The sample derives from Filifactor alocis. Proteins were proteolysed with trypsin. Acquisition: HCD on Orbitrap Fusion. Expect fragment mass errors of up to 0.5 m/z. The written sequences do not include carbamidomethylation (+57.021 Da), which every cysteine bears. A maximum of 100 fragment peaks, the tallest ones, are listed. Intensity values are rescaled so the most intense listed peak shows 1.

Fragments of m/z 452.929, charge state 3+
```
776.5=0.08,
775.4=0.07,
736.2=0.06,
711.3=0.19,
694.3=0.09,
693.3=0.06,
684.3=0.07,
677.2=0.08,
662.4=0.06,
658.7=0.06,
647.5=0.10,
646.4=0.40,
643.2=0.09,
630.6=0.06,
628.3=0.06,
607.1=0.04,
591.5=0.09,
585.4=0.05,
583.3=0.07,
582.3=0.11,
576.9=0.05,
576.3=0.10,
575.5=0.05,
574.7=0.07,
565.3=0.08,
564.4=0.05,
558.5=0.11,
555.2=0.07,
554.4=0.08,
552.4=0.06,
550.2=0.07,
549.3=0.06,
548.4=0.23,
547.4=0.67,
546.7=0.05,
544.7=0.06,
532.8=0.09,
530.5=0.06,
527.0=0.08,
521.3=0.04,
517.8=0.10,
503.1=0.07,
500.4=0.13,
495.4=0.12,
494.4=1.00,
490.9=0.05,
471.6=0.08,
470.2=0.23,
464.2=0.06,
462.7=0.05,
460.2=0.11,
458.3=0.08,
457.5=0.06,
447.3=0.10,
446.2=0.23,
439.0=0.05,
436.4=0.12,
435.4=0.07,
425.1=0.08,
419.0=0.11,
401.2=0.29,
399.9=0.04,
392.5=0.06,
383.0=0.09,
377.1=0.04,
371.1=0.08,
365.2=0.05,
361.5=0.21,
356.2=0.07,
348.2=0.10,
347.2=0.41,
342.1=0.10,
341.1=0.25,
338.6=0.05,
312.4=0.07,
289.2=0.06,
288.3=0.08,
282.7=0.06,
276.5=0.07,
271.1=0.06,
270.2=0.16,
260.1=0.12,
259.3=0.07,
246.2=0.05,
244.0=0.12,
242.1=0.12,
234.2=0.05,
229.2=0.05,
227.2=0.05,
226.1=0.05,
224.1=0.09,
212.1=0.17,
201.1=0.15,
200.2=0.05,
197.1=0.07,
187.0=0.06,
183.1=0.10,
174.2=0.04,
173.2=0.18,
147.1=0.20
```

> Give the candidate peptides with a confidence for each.
KLPNEEVTVSIK (prob. 99%)

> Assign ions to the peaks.
y1 (147.1), y2 (260.1), y3 (347.2), y4 (446.2), y5 (547.4), y6 (646.4), y7 (775.4), y10++ (558.5), b5 (582.3), b6 (711.3), b5-NH3 (565.3), b2-H2O or y4++ (224.1), b2 or y2-H2O (242.1), y4 isotope (447.3), y5 isotope (548.4), y6 isotope (647.5)